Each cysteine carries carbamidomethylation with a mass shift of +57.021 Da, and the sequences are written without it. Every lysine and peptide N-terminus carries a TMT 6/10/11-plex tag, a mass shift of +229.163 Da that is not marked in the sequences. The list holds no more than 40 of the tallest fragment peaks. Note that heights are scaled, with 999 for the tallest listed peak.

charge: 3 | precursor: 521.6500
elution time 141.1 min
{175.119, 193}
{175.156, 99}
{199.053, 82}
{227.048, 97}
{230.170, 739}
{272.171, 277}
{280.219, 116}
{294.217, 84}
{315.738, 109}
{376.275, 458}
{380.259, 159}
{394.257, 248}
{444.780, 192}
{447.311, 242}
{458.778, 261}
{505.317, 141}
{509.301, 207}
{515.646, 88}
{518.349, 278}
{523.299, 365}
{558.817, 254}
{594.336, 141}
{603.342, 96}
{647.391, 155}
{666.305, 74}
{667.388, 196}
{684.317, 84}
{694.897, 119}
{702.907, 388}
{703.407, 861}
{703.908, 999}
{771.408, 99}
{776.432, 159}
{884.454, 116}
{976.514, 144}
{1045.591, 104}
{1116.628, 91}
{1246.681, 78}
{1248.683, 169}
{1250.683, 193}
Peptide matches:
#1 KAEEEAAK (confidence 99%)
Mods: only the fixed ones | Elemental formula: C60[13C]12H122N13[15N]3O21 | Theoretical neutral mass: 1561.9284 Da | Error: -0.2 ppm | Backbone bonds with an ion: 6 of 7 | Observed mass: 1561.928 Da | Order taken from the database: A2-E3
Identified fragments: {"230.170": "cleaved tag", "376.275": "y1", "523.299": "b5^2", "518.349": "y3", "458.778": "b4^2", "558.817": "b6^2", "394.257": "b3^2", "447.311": "y2", "776.432": "y5", "647.391": "y4", "976.514": "y7", "594.336": "b7^2", "1045.591": "b5", "1116.628": "b6", "515.646": "precursor-H2O^3", "294.217": "b1^2"}

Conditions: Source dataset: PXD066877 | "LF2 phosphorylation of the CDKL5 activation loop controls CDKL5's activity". This sample is of Chlamydomonas reinhardtii origin. Recorded for this sample: method: TMT 6-plex, Q Exactive Plus. Peptides were generated by digestion with trypsin. Ions fragmented via HCD.